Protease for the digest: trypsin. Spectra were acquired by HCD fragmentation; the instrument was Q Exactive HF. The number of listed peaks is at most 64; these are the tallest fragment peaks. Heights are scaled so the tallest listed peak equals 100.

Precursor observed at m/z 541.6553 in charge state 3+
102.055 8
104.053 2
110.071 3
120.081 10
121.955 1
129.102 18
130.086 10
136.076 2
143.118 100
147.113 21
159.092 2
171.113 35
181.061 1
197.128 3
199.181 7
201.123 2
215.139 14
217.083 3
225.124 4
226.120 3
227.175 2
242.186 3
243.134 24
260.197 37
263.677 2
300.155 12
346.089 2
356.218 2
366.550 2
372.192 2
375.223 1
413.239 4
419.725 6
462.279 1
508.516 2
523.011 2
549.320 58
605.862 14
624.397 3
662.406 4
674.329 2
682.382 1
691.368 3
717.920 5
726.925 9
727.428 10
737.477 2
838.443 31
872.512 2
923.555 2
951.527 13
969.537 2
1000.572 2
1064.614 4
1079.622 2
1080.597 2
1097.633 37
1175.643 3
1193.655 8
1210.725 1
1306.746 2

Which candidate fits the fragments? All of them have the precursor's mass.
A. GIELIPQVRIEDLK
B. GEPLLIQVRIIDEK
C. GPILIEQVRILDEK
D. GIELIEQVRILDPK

Choose A, GIELIPQVRIEDLK. Matched b and y ions per candidate: 15 for A, 3 for B, 3 for C and 10 for D.

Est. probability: 99%
Explained peaks: 102.055 (immonium E); 129.102 (y1-H2O); 130.086 (y1-NH3); 143.118 (a2); 147.113 (y1); 171.113 (b2); 199.181 (internal LI-CO); 215.139 (internal IE-CO); 225.124 (internal IE-H2O); 226.120 (internal PQ); 227.175 (internal LI); 242.186 (y2-H2O); 243.134 (internal IE); 260.197 (y2); 300.155 (b3); 356.218 (internal IEL); 375.223 (y3); 413.239 (b4); 549.320 (y9 2+); 605.862 (y10 2+); 662.406 (y11 2+); 682.382 (b12 2+); 717.920 (y12-H2O 2+); 726.925 (y12 2+); 727.428 (y12 2+ isotope); 872.512 (y7); 1000.572 (y8); 1079.622 (y9-H2O); 1080.597 (y9-NH3); 1097.633 (y9); 1210.725 (y10)